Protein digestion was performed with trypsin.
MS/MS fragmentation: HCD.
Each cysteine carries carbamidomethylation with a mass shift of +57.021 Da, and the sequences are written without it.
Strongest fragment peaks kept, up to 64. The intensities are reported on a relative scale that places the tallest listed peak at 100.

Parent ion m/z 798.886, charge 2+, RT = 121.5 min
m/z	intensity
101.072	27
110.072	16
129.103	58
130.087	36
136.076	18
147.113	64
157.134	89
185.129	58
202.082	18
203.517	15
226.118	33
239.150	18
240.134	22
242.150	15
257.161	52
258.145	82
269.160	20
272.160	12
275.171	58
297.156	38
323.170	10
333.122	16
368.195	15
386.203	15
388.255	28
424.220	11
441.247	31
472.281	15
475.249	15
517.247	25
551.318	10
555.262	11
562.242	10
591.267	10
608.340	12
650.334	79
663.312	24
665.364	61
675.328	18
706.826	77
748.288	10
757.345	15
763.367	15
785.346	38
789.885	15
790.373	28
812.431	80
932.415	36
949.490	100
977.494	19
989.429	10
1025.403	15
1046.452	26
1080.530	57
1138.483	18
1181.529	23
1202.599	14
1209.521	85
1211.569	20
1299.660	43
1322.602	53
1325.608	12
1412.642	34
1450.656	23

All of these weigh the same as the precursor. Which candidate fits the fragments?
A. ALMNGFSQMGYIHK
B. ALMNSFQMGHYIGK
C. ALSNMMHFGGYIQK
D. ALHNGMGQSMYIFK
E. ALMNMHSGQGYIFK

Answer: C, ALSNMMHFGGYIQK. Matching the b and y ions to the spectrum gives 6 for A, 8 for B, 27 for C, 6 for D and 8 for E.

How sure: very high
Annotation: 147.113 is y1, 275.171 is y2, 388.255 is y3, 551.318 is y4, 608.340 is y5, 665.364 is y6, 812.431 is y7, 949.490 is y8, 475.249 is y8^2, 1080.530 is y9, 1211.569 is y10, 1325.608 is y11, 663.312 is y11^2, 1412.642 is y12, 706.826 is y12^2, 763.367 is y13^2, 185.129 is b2, 272.160 is b3, 386.203 is b4, 517.247 is b5, 785.346 is b7, 932.415 is b8, 989.429 is b9, 1046.452 is b10, 1209.521 is b11, 1322.602 is b12, 1450.656 is b13, 129.103 is y1-H2O, 130.087 is y1-NH3, 257.161 is y2-H2O, 258.145 is y2-NH3, 368.195 is b4-H2O, 157.134 is a2, 757.345 is a7, 1181.529 is a11, 789.885 is prec-H2O^2, 790.373 is prec-NH3^2, 202.082 is internal-SN, 242.150 is internal-IQ, 333.122 is internal-SNM, 101.072 is imm(Q), 110.072 is imm(H), 136.076 is imm(Y)